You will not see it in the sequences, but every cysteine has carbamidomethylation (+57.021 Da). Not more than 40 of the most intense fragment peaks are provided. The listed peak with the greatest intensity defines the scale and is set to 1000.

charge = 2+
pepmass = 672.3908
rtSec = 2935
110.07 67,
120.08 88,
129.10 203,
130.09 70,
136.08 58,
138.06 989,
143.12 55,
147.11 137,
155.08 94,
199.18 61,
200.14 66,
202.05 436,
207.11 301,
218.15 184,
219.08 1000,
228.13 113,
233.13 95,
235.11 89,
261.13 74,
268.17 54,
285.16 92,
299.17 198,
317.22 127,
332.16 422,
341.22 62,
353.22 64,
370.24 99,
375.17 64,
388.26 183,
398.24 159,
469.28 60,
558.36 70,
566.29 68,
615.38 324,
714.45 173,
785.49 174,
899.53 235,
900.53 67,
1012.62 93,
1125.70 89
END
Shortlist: {"AM(ox)LLNAVGGIAVAK": "99%"}
Mods: oxidation on M2 | Molecular formula: C59H106N16O17S | Theoretical neutral mass: 1342.7643 Da | Mass error: +2.1 ppm | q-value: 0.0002 | Protein match: Glycine reductase complex protein GrdD (grdD, S5ZS10) | Location: 139-152 | Residues whose order the peaks leave open: A1-M2, G9-I10
Fragment matches: y1+ (147.11) | y2+ (218.15) | y3+ (317.22) | y4+ (388.26) | y6+ (558.36) | y7+ (615.38) | y8+ (714.45) | y9+ (785.49) | y10+ (899.53) | y11+ (1012.62) | y12+ (1125.70) | b2+ (219.08) | b3+ (332.16) | y1-H2O+ (129.10) | y1-NH3+ (130.09) | y2-H2O+ (200.14) | y4-H2O+ (370.24) | b2-CH4SO+ (155.08) | b3-CH4SO+ (268.17) | int LN (228.13) | int M(ox)L-CO (233.13) | int M(ox)L (261.13) | int NAV (285.16) | int LNA (299.17) | int LLN (341.22) | int LNAV (398.24)

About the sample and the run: Recorded for this sample: organism: Treponema pedis; material: cell pellet. Enzyme: trypsin. Mass spectrometer used: Q Exactive.